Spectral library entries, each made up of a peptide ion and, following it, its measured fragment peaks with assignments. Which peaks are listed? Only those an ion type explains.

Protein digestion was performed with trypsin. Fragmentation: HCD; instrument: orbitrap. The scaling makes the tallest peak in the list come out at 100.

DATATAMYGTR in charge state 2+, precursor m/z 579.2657
104.053 6 M immonium
136.076 29 Y immonium
145.098 31 int AT-CO
155.082 14 int AT-H2O
158.093 8 y1-NH3
159.077 81 a2
173.093 33 int AT
175.120 26 y1
187.072 60 b2
226.120 19 int ATA-H2O
244.130 6 int ATA
256.130 12 int TAT-H2O
259.141 6 y2-NH3
260.125 7 a3
270.109 59 b3-H2O
274.142 5 int TAT
288.120 28 b3
304.133 5 int TAM
316.163 10 y3-NH3
333.189 17 y3
341.147 15 b4-H2O
442.196 6 b5-H2O
479.227 12 y4-NH3
496.254 35 y4
627.294 47 y5
698.331 63 y6
781.369 5 y7-H2O
799.379 100 y7
852.409 8 y8-H2O
870.418 62 y8
953.454 5 y9-H2O
971.466 26 y9
Estimated confidence: 99%

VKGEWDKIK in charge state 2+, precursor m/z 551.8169
101.108 2 K immonium
102.055 3 E immonium
129.103 100 y1-H2O
130.087 10 y1-NH3
147.113 15 y1
159.092 7 W immonium
211.145 2 b2-NH3
228.171 3 b2
260.198 5 y2
373.152 2 int GEW
388.294 5 y3
430.210 4 int WDK
488.179 5 int GEWD
493.773 3 y8-NH3(2+)
502.285 12 y8(2+)
503.322 3 y4
543.298 2 int WDKI
689.401 5 y5
715.344 1 b6
818.447 2 y6
843.442 2 b7
857.459 4 y7-H2O
875.466 27 y7
1003.564 4 y8
Estimated confidence: 99%

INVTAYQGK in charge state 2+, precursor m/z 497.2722
101.071 29 Q immonium
129.103 63 y1-H2O
130.087 21 y1-NH3
136.076 69 Y immonium
147.113 36 y1
173.093 11 int TA
183.114 41 int VT-H2O
186.125 36 y2-H2O
200.140 25 a2
201.124 18 int VT
204.135 41 y2
207.114 11 int AY-CO
211.109 23 b2-NH3
214.119 15 int NV
228.135 100 b2
235.107 9 int AY
292.130 24 int YQ
314.184 20 y3-H2O
315.167 49 y3-NH3
332.194 50 y3
336.157 10 int TAY
386.204 9 int NVTA
495.259 48 y4
549.268 8 y5-NH3
566.296 43 y5
667.344 68 y6
766.412 31 y7
863.432 9 y8-NH3
880.456 27 y8
Estimated confidence: 99%

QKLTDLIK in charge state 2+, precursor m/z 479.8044
101.071 10 a1
129.103 100 y1-H2O
130.087 36 y1-NH3
147.114 57 y1
187.145 3 int LT-CO
197.129 4 int LT-H2O
201.125 5 int DL-CO
215.140 4 int LT
217.084 4 int TD
229.119 4 int DL
239.152 22 b2-H2O
240.136 31 b2-NH3
260.198 21 y2
312.158 6 int LTD-H2O
330.167 35 int LTD
352.236 3 b3-H2O
353.220 13 b3-NH3
373.283 9 y3
443.252 14 int LTDL
454.268 4 b4-NH3
470.798 13 precursor-H2O(2+)
488.310 8 y4
568.312 16 b5-H2O
569.296 15 b5-NH3
589.359 20 y5
681.396 24 b6-H2O
702.443 27 y6
794.481 6 b7-H2O
830.544 4 y7
Estimated confidence: 99%